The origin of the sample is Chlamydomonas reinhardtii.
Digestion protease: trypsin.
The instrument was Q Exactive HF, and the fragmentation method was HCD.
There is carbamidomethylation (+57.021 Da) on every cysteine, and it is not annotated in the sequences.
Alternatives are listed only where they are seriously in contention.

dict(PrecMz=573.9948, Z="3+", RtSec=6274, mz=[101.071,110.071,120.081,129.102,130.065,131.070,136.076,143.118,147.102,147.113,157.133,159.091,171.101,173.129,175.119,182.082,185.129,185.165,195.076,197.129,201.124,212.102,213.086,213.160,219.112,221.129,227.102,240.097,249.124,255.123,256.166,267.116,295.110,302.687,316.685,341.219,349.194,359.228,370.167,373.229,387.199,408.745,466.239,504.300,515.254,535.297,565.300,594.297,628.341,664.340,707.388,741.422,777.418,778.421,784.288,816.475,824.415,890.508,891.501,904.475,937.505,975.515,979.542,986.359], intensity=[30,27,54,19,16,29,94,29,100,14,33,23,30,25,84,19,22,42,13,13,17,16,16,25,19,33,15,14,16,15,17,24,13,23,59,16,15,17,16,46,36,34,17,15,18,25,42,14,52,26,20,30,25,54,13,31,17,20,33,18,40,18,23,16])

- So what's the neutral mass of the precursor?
  1718.963 Da, from (m/z − 1.00728) × 3.

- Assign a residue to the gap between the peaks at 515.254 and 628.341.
  The residue matching the gap of 113.087 is leucine or isoleucine (L/I), residue mass 113.084.

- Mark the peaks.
  101.07 imm. Q
110.07 imm. H
136.08 imm. Y
175.12 y1
249.12 y4-H2O++
316.69 b5++
370.17 y3-NH3
373.23 b6++
387.20 y3
408.75 b7++
504.30 b4
515.25 y4
628.34 y5
741.42 y6
816.48 b7
904.48 y7
975.52 y8
979.54 b8

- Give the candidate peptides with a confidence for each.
  RPHLQLAYLLQPDR
Est. probability: 99%
Likely also present: VGVLALQGSFR (2+), giving b3 256.17, y4 466.24, y5 594.30, y7 778.42, y8 891.50